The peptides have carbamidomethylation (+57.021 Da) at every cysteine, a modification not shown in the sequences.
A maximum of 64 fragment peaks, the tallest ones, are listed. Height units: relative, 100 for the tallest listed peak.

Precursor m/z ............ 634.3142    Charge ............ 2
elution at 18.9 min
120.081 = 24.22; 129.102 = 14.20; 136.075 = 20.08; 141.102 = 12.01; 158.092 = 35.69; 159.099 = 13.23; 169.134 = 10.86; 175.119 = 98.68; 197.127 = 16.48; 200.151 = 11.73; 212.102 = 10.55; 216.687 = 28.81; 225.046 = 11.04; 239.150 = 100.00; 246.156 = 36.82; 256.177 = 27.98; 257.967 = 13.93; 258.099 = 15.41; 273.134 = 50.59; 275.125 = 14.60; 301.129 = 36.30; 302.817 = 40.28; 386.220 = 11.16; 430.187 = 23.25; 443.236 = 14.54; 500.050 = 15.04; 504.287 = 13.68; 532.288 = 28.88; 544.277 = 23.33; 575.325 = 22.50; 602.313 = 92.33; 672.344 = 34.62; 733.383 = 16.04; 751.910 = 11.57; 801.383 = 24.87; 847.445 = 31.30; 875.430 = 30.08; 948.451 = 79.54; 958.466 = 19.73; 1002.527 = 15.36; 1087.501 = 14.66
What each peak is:
m/z 120.081: Imm-F
m/z 158.092: y1-NH3
m/z 175.119: y1
m/z 239.150: b2-NH3
m/z 246.156: y2
m/z 256.177: b2
m/z 386.220: b3-NH3
m/z 443.236: y4-CH4SO
m/z 532.288: b4
m/z 602.313: precursor-CH4SO++
m/z 672.344: y6-CH4SO
m/z 801.383: y7-CH4SO
m/z 847.445: a7
m/z 875.430: b7
m/z 948.451: y8-CH4SO
Ranked matches:
- VRFEQTNM[Oxidation]AR 99%
Modified residues: oxidation on M8; Precursor error: -0.0 ppm; Bond coverage: 5 of 9; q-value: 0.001; Neutral mass: 1266.614 Da; Residues whose order the peaks leave open: V1-R2, F3-E4, Q5-N7

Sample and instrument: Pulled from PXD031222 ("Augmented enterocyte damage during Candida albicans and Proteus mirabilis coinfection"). Organisms in this study: Candida albicans and Proteus mirabilis HI4320. Experimental condition: strain: HI4320; medium: KBM cell culture medium; treatment: none (unconditioned medium); time: 5 h. Cleavage enzyme: trypsin. What were the spectra measured on? Q Exactive HF.